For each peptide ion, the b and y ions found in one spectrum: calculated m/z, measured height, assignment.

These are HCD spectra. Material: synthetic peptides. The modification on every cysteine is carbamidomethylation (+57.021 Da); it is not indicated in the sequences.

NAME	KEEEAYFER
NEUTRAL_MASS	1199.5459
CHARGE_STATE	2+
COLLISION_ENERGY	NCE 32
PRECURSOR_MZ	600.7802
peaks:
175.119 <0.270> y1
258.145 <0.110> b2
304.162 <0.050> y2
387.187 <0.060> b3
451.230 <0.150> y3
516.230 <0.040> b4
587.267 <0.040> b5
614.293 <0.260> y4
685.330 <0.430> y5
750.330 <0.030> b6
814.373 <0.390> y6
897.399 <0.020> b7
943.416 <0.980> y7
1026.442 <0.020> b8
1072.458 <1.000> y8
//

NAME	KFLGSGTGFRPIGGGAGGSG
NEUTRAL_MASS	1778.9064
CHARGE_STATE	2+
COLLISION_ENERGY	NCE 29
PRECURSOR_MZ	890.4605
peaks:
163.071 <0.080> y2
276.171 <0.520> b2
389.255 <0.580> b3
405.173 <0.060> y6
446.276 <0.220> b4
462.194 <0.060> y7
519.216 <0.280> y8
533.308 <0.240> b5
590.330 <0.080> b6
691.377 <0.160> b7
729.353 <0.420> y10
752.407 <0.280> b16 2+
752.879 <0.260> y18 2+
780.918 <0.220> b17 2+
809.428 <0.280> b18 2+
826.413 <0.220> y19 2+
852.944 <0.360> b19 2+
885.454 <0.220> y11
895.467 <0.120> b9
1032.522 <0.140> y12
1051.568 <0.280> b10
1089.544 <0.540> y13
1190.591 <0.200> y14
1247.613 <0.540> y15
1261.705 <0.120> b12
1334.645 <0.400> y16
1391.666 <1.000> y17
1504.750 <0.440> y18
1651.819 <0.080> y19
//

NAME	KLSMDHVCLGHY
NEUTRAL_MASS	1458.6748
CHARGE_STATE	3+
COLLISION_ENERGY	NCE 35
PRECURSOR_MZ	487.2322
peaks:
182.081 <1.000> y1
242.186 <0.090> b2
319.140 <0.582> y2
329.218 <0.015> b3
356.676 <0.239> b6 2+
374.676 <0.030> y6 2+
376.162 <0.343> y3
406.210 <0.030> b7 2+
443.205 <0.209> y7 2+
486.225 <0.134> b8 2+
489.246 <0.224> y4
500.719 <0.149> y8 2+
566.239 <0.179> y9 2+
571.278 <0.045> b10 2+
575.286 <0.194> b5
609.755 <0.791> y10 2+
649.276 <0.567> y5
666.297 <0.493> y11 2+
712.345 <0.209> b6
748.345 <0.313> y6
811.413 <0.030> b7
885.404 <0.075> y7
1000.431 <0.090> y8
1141.549 <0.030> b10
//

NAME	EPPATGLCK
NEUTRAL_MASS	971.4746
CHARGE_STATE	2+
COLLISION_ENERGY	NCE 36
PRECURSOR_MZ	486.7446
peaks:
147.113 <0.237> y1
227.103 <0.172> b2
307.143 <1.000> y2
373.697 <0.237> y7 2+
420.228 <0.172> y3
422.223 <0.118> y8 2+
477.249 <0.430> y4
578.297 <0.602> y5
649.334 <0.570> y6
746.387 <0.989> y7
//

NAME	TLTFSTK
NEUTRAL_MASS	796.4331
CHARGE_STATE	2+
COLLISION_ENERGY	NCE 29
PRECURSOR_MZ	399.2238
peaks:
147.113 <0.150> y1
215.139 <0.260> b2
248.160 <0.210> y2
316.187 <0.020> b3
335.193 <0.420> y3
482.261 <0.190> y4
583.309 <1.000> y5
696.393 <0.090> y6
//

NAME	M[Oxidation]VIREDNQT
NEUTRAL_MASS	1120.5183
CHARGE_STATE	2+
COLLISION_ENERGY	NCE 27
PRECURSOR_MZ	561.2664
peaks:
247.111 <0.370> b2
360.195 <0.230> b3
438.215 <0.030> y7 2+
762.338 <0.610> y6
875.422 <1.000> y7
974.490 <0.080> y8
//

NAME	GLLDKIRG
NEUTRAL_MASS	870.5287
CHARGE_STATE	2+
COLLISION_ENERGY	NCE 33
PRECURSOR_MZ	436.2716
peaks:
171.113 <0.190> b2
232.140 <0.050> y2
237.163 <0.040> y4 2+
284.197 <0.030> b3
294.677 <0.090> y5 2+
345.224 <0.170> y3
351.219 <0.350> y6 2+
398.756 <0.010> b7 2+
399.224 <0.030> b4
407.761 <0.080> y7 2+
473.319 <0.560> y4
588.346 <1.000> y5
701.430 <0.750> y6
//

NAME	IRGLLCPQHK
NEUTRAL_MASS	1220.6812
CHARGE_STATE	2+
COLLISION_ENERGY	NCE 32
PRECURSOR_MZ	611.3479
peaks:
147.113 <0.170> y1
270.192 <0.080> b2
284.172 <0.490> y2
327.214 <0.010> b3
357.210 <0.060> b6 2+
412.230 <0.010> y3
440.298 <0.040> b4
469.766 <0.030> b8 2+
509.283 <0.230> y4
538.295 <0.270> b9 2+
553.382 <0.190> b5
554.806 <0.030> y9 2+
669.314 <0.080> y5
713.413 <0.570> b6
782.398 <0.030> y6
810.465 <0.050> b7
895.482 <0.010> y7
938.524 <1.000> b8
952.503 <0.120> y8
1075.583 <0.150> b9
//

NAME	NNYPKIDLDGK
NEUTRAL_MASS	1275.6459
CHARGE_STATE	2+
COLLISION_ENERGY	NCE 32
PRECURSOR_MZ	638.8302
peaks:
147.113 <0.100> y1
204.134 <0.510> y2
229.093 <0.880> b2
319.161 <0.110> y3
392.156 <0.270> b3
394.729 <0.020> y7 2+
432.245 <0.170> y4
443.256 <0.130> y8 2+
524.787 <0.120> y9 2+
547.272 <0.170> y5
581.809 <0.070> y10 2+
660.356 <0.180> y6
730.388 <0.040> b6
788.451 <0.090> y7
845.415 <0.110> b7
885.504 <1.000> y8
958.499 <0.020> b8
1048.567 <0.160> y9
1073.526 <0.130> b9
1130.548 <0.020> b10
//

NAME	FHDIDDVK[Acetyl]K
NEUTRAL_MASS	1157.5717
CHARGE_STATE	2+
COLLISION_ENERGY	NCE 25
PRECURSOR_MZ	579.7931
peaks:
147.113 <0.100> y1
285.135 <0.840> b2
317.218 <0.130> y2
400.162 <0.190> b3
416.287 <0.120> y3
506.259 <0.790> y8 2+
513.246 <0.070> b4
531.314 <0.090> y4
628.273 <0.060> b5
646.341 <0.120> y5
743.299 <0.090> b6
759.425 <0.180> y6
842.368 <0.090> b7
874.452 <1.000> y7
1011.511 <0.010> y8
1012.473 <0.110> b8
//

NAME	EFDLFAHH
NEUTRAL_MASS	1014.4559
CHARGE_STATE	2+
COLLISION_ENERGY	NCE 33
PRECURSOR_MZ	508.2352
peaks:
156.077 <1.000> y1
293.136 <0.230> y2
364.173 <0.220> y3
392.145 <0.060> b3
511.241 <0.460> y4
624.325 <0.090> y5
739.352 <0.270> y6
886.421 <0.030> y7
//

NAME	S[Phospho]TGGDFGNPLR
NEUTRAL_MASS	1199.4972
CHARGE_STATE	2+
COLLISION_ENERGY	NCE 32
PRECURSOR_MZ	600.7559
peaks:
175.119 <0.200> y1
269.053 <0.050> b2
288.203 <0.040> y2
352.198 <0.040> y6 2+
385.256 <0.470> y3
499.299 <0.140> y4
517.257 <0.030> y10 2+
556.320 <0.620> y5
703.389 <0.620> y6
818.416 <0.190> y7
875.437 <1.000> y8
932.458 <0.440> y9
1033.506 <0.070> y10
//